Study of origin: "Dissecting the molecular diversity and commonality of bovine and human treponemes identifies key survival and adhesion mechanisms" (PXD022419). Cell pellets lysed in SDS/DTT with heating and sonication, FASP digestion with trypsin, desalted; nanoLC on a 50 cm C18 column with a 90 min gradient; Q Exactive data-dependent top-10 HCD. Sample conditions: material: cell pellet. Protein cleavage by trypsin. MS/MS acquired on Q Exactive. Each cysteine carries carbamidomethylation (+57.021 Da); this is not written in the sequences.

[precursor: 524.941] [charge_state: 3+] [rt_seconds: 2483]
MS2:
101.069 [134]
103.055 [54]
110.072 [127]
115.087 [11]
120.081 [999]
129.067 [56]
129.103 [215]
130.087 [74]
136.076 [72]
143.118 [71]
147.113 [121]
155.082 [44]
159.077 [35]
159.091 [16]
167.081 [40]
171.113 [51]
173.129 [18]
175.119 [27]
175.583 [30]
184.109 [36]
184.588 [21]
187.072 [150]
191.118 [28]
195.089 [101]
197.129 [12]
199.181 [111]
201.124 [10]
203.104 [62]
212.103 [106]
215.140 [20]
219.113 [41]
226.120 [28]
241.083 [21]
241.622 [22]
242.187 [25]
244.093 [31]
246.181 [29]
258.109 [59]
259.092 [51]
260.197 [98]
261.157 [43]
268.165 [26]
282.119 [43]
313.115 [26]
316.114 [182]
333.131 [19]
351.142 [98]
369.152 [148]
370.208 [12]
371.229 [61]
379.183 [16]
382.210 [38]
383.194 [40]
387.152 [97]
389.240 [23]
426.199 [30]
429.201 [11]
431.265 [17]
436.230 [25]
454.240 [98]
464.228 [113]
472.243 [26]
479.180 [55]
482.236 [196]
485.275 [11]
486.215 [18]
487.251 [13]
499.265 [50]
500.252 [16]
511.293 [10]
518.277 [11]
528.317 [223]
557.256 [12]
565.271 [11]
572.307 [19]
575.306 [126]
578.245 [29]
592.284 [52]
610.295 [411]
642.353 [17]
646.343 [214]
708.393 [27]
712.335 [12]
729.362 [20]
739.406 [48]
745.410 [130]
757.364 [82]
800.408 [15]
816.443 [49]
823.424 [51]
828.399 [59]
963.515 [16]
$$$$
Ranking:
  HGSSIQFAVAGEEIK (prob. 0.99)
PTMs: none | Bonds covered: 12 of 14 | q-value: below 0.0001 | Source protein: Uncharacterized protein (HMPREF9195_01617, A0AA87NTY4) | Observed mass: 1571.801 Da
Peak labels: y1 (147.113) | y2 (260.197) | y3 (389.240) | y5 (575.306) | y6 (646.343) | y7 (745.410) | y8 (816.443) | y9 (963.515) | b2 (195.089) | b3 (282.119) | b4 (369.152) | b5 (482.236) | b5++ (241.622) | b6 (610.295) | b7 (757.364) | b7++ (379.183) | b8 (828.399) | y1-H2O (129.103) | y1-NH3 (130.087) | y3-H2O (371.229) | b4-H2O (351.142) | b5-H2O (464.228) | b6-H2O (592.284) | a5 (454.240) | a8 (800.408) | internal AG (129.067) | internal AV-CO (143.118) | internal GE-CO (159.077) | internal AV (171.113) | internal SI-CO (173.129) | internal GE (187.072) | internal FA-CO (191.118) | internal SI (201.124) | internal FA (219.113) | internal EE-H2O (241.083) | internal AGE (258.109) | internal EE (259.092) | internal GEE (316.114) | internal AGEE (387.152) | internal GEEI (429.201) | imm(H) (110.072) | imm(F) (120.081)
Looks chimeric with: LKNESLFPNPGLNK, charge 3, m/z 524.29; its peaks: b2 (242.187) | y2 (261.157) | y4 (431.265) | b4 (485.275) | y5 (528.317) | b5 (572.307) | y7 (739.406)